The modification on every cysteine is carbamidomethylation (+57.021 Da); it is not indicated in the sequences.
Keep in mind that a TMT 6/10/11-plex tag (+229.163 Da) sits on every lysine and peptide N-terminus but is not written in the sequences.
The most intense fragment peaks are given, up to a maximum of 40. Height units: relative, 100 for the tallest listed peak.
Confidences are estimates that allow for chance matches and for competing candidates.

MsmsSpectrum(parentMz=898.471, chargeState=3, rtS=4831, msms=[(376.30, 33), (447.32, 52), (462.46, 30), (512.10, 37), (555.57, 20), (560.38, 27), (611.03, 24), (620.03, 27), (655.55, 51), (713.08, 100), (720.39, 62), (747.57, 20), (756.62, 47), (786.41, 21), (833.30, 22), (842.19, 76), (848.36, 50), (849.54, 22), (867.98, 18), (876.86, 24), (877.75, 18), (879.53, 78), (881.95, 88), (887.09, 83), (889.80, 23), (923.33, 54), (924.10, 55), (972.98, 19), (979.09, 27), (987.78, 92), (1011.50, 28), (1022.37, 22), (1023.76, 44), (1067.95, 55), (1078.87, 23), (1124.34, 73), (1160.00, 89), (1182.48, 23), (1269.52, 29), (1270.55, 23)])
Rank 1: TLQITHVSEADSGNYQCIAK
Estimated confidence: 99%
Calculated mass: 2692.3896 Da
Explained intensity: 71%
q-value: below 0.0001
Protein: Neuronal cell adhesion molecule (Nrcam, Q810U4)
Protein positions: 318-337
Observed mass: 2692.391 Da
Order not fixed by the main ion series: T1-T5, G13-N14
Fragment ions: y1 376.30, y2 447.32, b6++ 462.46, b7++ 512.10, b8++ 555.57, y3 560.38, b9++ 620.03, b10++ 655.55, b11++ 713.08, y4 720.39, b12-H2O++ 747.57, b12++ 756.62, b5 786.41, b14-H2O++ or b14-NH3++ 833.30, b14++ 842.19, y5 848.36, y5 M+1 849.54, y14-H2O++ 876.86, b15++ or b6 923.33, b16++ 987.78, y6 1011.50, b7 1022.37, b17++ 1067.95, b18++ 1124.34, b19++ 1160.00, y8 1182.48, y9 1269.52, y9 M+1 1270.55

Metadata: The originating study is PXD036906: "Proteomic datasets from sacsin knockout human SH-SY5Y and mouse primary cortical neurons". The material is from Mus musculus. Peptides were produced with trypsin as the protease. Tandem mass spectra were obtained by CID. The fragment scans are low resolution (about ±0.5 m/z).